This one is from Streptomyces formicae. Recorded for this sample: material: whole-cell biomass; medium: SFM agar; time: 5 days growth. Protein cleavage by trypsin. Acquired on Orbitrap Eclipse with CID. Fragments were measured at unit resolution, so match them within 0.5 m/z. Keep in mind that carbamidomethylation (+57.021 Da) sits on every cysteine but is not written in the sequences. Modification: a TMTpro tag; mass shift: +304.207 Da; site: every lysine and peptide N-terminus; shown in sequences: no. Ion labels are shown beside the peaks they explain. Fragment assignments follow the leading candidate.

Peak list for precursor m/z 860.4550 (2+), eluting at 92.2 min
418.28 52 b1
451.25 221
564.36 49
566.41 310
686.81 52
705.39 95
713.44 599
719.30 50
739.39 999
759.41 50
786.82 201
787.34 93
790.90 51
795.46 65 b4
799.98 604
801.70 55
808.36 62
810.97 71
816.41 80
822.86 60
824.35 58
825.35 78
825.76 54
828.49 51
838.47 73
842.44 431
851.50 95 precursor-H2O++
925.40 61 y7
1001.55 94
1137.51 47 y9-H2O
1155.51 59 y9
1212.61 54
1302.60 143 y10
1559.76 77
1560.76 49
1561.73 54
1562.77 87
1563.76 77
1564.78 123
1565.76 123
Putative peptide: LFTEFQQEAFR
Certainty: probable
Modifications: only the fixed ones
Chemical formula: C74[13C]7H119N17[15N]2O22
Calculated monoisotopic mass: 1718.8953 Da
Mass error: +0.1 ppm
Matched intensity: 9%
Bond coverage: 3 of 10
Source protein: DUF6879 domain-containing protein (KY5_5006c, A0A291QEW5)
Protein's organism: Streptomyces formicae
Measured neutral mass: 1718.895 Da
Order not fixed by the main ion series: T3-E4, F5-R11